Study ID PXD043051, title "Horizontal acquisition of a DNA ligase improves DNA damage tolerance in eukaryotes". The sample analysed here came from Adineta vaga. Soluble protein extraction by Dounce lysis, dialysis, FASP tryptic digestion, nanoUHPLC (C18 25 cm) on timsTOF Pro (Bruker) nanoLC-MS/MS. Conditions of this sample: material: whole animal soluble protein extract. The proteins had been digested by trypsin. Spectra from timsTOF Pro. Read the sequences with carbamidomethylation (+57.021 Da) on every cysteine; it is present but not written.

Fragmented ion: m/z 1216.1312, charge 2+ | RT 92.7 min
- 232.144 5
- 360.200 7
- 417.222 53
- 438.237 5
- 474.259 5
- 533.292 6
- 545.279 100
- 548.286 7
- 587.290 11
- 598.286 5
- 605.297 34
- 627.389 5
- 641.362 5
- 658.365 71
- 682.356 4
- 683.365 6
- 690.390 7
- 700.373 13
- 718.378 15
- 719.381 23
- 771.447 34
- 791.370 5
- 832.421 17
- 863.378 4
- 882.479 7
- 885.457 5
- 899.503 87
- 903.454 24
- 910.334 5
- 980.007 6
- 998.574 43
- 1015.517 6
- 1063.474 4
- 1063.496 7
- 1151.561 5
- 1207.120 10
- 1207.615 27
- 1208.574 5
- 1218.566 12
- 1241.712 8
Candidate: ITSTAMLNACQELVQLIQGQGR [very strong]
Modifications: only the fixed ones
Molecular formula: C101H175N31O34S2
Calculated mass: 2430.2359 Da
Backbone bonds with an ion: 14 of 21
Peak annotations: 232.14 (y2); 360.20 (y3); 417.22 (y4); 474.26 (b5); 545.28 (y5); 587.29 (b6-H2O); 605.30 (b6); 658.37 (y6); 690.39 (a7); 700.37 (b7-H2O); 718.38 (b7); 771.45 (y7); 832.42 (b8); 882.48 (y8-NH3); 885.46 (b9-H2O); 899.50 (y8); 903.45 (b9); 998.57 (y9); 1063.50 (b10); 1207.12 (p-H2O^2); 1207.62 (p-NH3^2)